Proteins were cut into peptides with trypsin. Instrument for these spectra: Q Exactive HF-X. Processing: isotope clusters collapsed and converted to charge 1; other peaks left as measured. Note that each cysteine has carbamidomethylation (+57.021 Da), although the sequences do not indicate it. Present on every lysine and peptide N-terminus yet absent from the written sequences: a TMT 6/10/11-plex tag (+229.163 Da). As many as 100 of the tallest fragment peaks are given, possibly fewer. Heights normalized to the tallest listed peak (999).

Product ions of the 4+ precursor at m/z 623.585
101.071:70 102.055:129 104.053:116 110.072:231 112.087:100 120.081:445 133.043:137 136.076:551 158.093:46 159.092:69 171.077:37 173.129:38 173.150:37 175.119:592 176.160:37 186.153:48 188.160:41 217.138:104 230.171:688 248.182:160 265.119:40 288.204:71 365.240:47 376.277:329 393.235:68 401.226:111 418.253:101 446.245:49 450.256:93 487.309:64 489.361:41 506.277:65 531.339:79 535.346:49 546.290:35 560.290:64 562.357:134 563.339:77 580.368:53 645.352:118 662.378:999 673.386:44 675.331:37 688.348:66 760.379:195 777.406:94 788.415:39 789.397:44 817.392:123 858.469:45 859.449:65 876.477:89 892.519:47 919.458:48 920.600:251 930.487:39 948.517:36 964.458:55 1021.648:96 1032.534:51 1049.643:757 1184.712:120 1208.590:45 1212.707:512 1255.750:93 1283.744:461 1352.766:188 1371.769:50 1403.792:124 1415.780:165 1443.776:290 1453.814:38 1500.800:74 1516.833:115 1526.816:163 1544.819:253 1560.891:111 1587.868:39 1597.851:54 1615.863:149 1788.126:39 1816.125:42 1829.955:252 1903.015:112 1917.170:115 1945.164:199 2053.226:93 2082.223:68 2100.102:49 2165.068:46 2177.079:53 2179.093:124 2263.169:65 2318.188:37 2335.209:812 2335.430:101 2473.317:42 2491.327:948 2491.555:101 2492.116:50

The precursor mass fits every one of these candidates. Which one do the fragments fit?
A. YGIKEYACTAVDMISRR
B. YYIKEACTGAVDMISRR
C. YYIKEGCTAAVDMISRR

Final answer: A, YGIKEYACTAVDMISRR.

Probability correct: 0.99
Annotation: 175.119 -> y1; 418.253 -> y3; 531.339 -> y4; 662.378 -> y5; 777.406 -> y6; 876.477 -> y7; 1208.590 -> y10; 393.235 -> b1; 450.256 -> b2; 563.339 -> b3; 920.600 -> b4; 1049.643 -> b5; 1212.707 -> b6; 1283.744 -> b7; 1443.776 -> b8; 1544.819 -> b9; 1615.863 -> b10; 1829.955 -> b12; 158.093 -> y1-NH3; 401.226 -> y3-NH3; 645.352 -> y5-NH3; 760.379 -> y6-NH3; 858.469 -> y7-H2O; 859.449 -> y7-NH3; 930.487 -> y8-NH3; 1526.816 -> b9-H2O; 1597.851 -> b10-H2O; 365.240 -> a1; 535.346 -> a3; 1021.648 -> a5; 1184.712 -> a6; 1255.750 -> a7; 1415.780 -> a8; 1516.833 -> a9; 1587.868 -> a10; 2491.327 -> precursor; 487.309 -> int(KE); 102.055 -> E immonium; 104.053 -> M immonium; 112.087 -> R-NH3 immonium; 133.043 -> C(cam) immonium; 136.076 -> Y immonium; 230.171 -> cleaved tag